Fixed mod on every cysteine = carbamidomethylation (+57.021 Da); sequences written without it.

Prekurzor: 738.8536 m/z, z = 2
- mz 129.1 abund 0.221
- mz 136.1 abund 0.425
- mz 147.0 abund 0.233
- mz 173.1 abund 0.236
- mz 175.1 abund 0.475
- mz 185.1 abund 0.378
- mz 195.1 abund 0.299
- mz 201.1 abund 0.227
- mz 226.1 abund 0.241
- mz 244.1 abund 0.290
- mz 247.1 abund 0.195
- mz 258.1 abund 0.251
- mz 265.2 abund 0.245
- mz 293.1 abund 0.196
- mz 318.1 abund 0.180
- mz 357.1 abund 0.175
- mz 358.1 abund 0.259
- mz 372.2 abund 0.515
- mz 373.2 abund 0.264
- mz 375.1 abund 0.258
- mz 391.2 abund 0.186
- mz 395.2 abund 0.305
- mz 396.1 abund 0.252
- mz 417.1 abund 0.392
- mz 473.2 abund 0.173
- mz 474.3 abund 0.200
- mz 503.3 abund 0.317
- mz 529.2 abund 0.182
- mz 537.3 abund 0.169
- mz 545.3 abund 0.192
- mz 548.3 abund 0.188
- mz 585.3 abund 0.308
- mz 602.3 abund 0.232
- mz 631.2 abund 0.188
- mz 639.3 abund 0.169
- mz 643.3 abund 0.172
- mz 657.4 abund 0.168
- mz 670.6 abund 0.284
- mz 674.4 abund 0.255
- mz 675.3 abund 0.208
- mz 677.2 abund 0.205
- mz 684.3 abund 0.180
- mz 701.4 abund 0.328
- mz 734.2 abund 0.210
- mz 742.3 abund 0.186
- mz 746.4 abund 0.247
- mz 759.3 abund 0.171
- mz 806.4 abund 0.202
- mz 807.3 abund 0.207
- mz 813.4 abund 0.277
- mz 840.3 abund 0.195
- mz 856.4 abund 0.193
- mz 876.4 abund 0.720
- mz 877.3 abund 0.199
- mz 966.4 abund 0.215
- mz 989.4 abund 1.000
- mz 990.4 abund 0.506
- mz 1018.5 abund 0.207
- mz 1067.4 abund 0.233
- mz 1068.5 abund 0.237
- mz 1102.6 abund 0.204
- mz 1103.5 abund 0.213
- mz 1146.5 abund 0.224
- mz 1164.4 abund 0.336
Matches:
1. MDAGILSDEQLER (99%)
Molecular formula: C60H101N17O24S | Matched intensity: 30% | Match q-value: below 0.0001 | From protein: Gas vesicle K (Tery_2332, Q112M0) | Precursor neutral mass: 1475.693 Da | Stretches of unproven order: M1-D2, L11-E12
Assignments: 175.1 y1 | 247.1 b2 | 318.1 b3 | 357.1 b4-H2O | 375.1 b4 | 395.2 y6 2+ | 417.1 y3 | 545.3 y4 | 674.4 y5 | 876.4 y7 | 877.3 y7 iso1 | 989.4 y8 | 990.4 y8 iso1 | 1102.6 y9

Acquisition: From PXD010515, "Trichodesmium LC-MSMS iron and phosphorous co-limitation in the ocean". Species of origin: Trichodesmium erythraeum IMS101. Sample conditions: strain: IMS101. Proteolysis: trypsin. What were the spectra measured on? Orbitrap Fusion. MS2 resolution: low (0.5 m/z tolerance).